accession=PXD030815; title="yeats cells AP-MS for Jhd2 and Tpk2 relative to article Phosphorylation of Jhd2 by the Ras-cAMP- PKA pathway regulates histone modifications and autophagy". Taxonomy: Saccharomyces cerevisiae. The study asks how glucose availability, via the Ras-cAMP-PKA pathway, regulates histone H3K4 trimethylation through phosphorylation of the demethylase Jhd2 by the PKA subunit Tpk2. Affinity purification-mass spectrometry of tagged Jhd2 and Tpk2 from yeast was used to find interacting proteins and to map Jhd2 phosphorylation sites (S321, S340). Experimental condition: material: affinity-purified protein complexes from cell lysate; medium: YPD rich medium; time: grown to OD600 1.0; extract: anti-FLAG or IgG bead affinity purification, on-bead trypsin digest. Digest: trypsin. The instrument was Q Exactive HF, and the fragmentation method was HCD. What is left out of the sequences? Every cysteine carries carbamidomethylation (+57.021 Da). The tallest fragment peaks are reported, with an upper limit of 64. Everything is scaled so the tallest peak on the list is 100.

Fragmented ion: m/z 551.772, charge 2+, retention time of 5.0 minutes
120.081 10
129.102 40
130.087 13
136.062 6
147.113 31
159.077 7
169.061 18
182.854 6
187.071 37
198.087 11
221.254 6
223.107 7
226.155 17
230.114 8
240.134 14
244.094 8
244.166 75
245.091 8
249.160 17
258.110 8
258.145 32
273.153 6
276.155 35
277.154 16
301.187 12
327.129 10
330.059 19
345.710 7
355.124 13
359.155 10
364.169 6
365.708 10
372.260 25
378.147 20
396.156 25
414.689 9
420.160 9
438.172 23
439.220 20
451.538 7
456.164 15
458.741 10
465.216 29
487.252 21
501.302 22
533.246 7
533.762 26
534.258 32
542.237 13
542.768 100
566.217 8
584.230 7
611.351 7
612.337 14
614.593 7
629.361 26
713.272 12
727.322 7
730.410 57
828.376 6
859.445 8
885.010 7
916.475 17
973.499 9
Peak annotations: prec-18(2+) = 542.768, y2 = 244.166, y6 = 730.410, y1-18 = 129.102, b2 = 187.071, int. EK = 258.145, y1 = 147.113, y5 = 629.361, y3 = 372.260, y4 = 501.302, y9(2+) = 487.252, b2-18 = 169.061, y8 = 916.475, y2-18 = 226.155, int. EK-18 = 240.134, y5-17 = 612.337, b4-18 = 355.124, y1-17 = 130.087, b7-18 = 713.272, y6(2+) = 365.708, int. ETQ = 359.155, y8(2+) = 458.741, y9 = 973.499, b3 = 244.094, int. TQ = 230.114, int. QE = 258.110, y7 = 859.445, y5-18 = 611.351, a2 = 159.077, b6-18 = 584.230
Candidates: {"EGGETQEKPK": "near certain, 99%"}
Mods: none; Molecular formula: C45H75N13O19; Calculated monoisotopic mass: 1101.5302 Da; Explained intensity: 60%; Bonds covered: 9 of 9; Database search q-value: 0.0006; Protein's organism: Saccharomyces cerevisiae; Order not shown by the fragments: none